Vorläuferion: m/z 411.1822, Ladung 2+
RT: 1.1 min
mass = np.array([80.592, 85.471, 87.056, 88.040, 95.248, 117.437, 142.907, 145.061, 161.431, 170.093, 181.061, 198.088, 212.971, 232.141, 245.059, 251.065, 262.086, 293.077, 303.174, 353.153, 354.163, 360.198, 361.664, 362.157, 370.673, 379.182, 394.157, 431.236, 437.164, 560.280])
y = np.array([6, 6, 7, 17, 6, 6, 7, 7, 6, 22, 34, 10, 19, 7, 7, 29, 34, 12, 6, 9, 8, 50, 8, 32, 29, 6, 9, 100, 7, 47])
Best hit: NM(ox)EAGAGR
Est. probability: 99%
Other possibilities: nothing close
Elemental formula: C30H52N12O13S
Precursor error: +0.1 ppm
Explained intensity: 51%
Bond coverage: 6 of 7
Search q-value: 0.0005
Protein match: Triokinase/FMN cyclase (TKFC, Q58DK4)
Residues: 536-543
Protein's organism: Bos taurus
Observed mass: 820.350 Da
Order not fixed by the main ion series: G7-R8
Ions assigned: 232.141 = y2 | 303.174 = y3 | 360.198 = y4 | 431.236 = y5 | 560.280 = y6 | 354.163 = y7++ | 262.086 = b2 | 198.088 = b2-CH4SO | 245.059 = b2-NH3 | 87.056 = a1 | 379.182 = precursor-CH4SO++

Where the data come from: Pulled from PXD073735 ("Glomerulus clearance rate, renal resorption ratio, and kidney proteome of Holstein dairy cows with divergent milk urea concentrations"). Sampled organism(s): Bos taurus. Experimental condition: strain: German Holstein; material: kidney cortex and medulla; medium: total mixed ration, 15% crude protein. Digest: trypsin. Recorded on Q Exactive HF.